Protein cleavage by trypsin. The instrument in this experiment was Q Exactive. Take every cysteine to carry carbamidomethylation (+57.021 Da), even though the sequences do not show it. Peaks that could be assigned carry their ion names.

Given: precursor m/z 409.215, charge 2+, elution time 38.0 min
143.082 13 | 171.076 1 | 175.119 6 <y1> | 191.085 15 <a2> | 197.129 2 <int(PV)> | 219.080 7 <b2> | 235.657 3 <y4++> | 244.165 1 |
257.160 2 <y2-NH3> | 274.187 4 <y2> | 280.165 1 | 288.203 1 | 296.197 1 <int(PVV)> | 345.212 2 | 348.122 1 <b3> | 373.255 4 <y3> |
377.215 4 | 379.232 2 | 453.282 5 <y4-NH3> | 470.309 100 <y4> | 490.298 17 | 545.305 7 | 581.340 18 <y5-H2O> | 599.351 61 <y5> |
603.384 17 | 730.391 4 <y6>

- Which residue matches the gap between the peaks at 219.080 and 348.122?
  Peak-to-peak difference 129.042; matches glutamate (E), residue mass 129.043.

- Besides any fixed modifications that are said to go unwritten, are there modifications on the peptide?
  No modifications to list.

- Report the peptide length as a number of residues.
  7 residues long.

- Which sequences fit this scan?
    SMEPVVR 0.99

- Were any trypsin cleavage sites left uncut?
  None present.

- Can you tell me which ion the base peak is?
  The ion y4 accounts for m/z 470.309: the last 4 residues (PVVR), charge 1+.